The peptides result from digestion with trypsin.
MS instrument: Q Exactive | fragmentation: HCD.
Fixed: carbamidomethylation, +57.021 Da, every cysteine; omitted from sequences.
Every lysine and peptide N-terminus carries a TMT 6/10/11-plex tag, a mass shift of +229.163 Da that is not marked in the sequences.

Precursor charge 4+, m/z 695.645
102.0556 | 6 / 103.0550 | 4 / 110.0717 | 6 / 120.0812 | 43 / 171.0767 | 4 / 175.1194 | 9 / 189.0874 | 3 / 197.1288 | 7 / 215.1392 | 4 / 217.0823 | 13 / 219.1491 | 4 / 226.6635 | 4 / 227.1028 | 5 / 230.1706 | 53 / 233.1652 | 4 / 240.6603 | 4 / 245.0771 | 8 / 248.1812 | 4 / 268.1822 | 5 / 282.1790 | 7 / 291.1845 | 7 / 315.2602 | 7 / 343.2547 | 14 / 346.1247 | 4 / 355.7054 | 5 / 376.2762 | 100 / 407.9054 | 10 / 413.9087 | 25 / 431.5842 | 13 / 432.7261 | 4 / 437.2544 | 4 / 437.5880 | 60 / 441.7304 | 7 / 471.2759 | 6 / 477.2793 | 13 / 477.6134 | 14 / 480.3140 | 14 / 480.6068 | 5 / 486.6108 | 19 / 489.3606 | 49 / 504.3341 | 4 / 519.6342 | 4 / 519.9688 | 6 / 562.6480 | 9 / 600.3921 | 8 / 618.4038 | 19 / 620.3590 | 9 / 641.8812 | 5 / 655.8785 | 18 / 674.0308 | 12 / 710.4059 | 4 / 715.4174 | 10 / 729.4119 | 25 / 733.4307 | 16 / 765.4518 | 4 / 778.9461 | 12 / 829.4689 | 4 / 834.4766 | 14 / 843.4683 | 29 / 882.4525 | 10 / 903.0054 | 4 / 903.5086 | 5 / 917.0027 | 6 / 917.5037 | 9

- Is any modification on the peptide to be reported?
  No, none.

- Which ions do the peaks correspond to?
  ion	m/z
imm(E)	102.0556
imm(H)	110.0717
imm(F)	120.0812
internal TD-28	189.0874
internal LT-18	197.1288
internal LT	215.1392
internal TD	217.0823
intact tag	230.1706
b2^2	240.6603
internal DE	245.0771
b3-18^2	282.1790
b3^2	291.1845
a1	315.2602
b1	343.2547
internal TDE	346.1247
b4^2	355.7054
y1	376.2762
b7^3	413.9087
b6-18^2	432.7261
b8^3	437.5880
b6^2	441.7304
b2	480.3140
b9^3	486.6108
y2	489.3606
b10^3	519.6342
b10^3 isotope	519.9688
b11^3	562.6480
y3-18	600.3921
y3	618.4038
b7^2	620.3590
b8^2	655.8785
b4	710.4059
y4-18	715.4174
b9^2	729.4119
y4	733.4307
b10^2	778.9461
y5	834.4766
b11^2	843.4683
b6	882.4525
b12^2	917.0027
b12^2 isotope	917.5037

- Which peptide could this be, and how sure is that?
  LHTEGDKAFVEFLTDEIK [0.99]

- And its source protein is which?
  Complement component 1 Q subcomponent-binding protein, mitochondrial (C1qbp, O35658), residues 71 to 88.

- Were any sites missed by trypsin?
  Yes: after K7 (1 in all).

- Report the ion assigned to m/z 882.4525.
  m/z 882.4525 is labelled b6, which refers to the first 6 residues (LHTEGD), charge 1+.

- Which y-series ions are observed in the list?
  y1, y2, y3, y4 and y5.